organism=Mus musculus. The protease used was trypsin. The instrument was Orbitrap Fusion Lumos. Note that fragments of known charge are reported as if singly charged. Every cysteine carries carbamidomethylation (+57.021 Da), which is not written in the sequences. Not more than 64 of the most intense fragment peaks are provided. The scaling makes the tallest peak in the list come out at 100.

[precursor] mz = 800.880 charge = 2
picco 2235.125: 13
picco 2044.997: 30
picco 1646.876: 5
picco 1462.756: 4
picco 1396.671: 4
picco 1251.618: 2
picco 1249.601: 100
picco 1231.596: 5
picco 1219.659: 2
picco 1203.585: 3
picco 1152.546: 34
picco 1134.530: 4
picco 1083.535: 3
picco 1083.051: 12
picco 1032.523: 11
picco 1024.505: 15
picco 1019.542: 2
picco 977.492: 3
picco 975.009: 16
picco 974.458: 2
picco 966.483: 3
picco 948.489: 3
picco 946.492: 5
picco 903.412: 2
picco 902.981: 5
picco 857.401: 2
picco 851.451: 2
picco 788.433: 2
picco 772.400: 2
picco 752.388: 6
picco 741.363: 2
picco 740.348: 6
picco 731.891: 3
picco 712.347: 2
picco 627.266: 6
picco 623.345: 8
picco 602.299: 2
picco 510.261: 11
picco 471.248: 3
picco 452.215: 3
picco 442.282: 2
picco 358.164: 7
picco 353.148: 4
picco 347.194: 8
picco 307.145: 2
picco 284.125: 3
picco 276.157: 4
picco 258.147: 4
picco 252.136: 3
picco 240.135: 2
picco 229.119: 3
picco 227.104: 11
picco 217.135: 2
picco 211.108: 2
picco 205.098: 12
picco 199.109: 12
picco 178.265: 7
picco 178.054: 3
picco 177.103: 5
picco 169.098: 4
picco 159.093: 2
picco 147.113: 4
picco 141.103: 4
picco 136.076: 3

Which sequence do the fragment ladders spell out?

Precursor m/z = 800.880, charge = 2+, neutral mass = 1599.745 Da.

Take water plus a proton (19.018) as the start and read the y series from the C-terminus:
y1 147.113: +128.095 = K
y2 276.157: +129.044 = E
y3 347.194: +71.037 = A
y4 510.261: +163.067 = Y
y5 623.345: +113.084 = L/I
y6 752.388: +129.043 = E
y7 851.451: +99.063 = V
y8 966.483: +115.032 = possibly D
y? 1152.546: +186.063 = a gap consistent with W, or A + D, or E + G
y? 1249.601: +97.055 = P
y? 1396.671: +147.070 = F
Step from the last y ion to MH+: 204.08 = a gap consistent with F + G

Sequence with mass gaps: <gap 204.08>FP<gap 186.063><gap 115.032>VELYAEK. L is written for L/I.

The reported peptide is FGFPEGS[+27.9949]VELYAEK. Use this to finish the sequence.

- FG: calculated 204.090, observed 204.08
- EG: calculated 186.064, observed 186.063
- S[+27.9949]: calculated 115.027, observed 115.032
The whole peptide comes to 1599.746 Da, against 1599.745 measured.

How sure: very likely
Peak annotations: 136.076 -> imm(Y) | 147.113 -> y(1) | 177.103 -> a(2) | 199.109 -> internal-PE-CO | 205.098 -> b(2) | 211.108 -> internal-VE-H2O | 227.104 -> internal-PE | 229.119 -> internal-VE | 258.147 -> y(2)-H2O | 276.157 -> y(2) | 284.125 -> internal-PEG | 347.194 -> y(3) | 510.261 -> y(4) | 623.345 -> y(5) | 627.266 -> internal-PEGS[+27.9949]VE | 752.388 -> y(6) | 851.451 -> y(7) | 966.483 -> y(8) | 1134.530 -> y(10)-H2O | 1152.546 -> y(10) | 1231.596 -> y(11)-H2O | 1249.601 -> y(11) | 1396.671 -> y(12)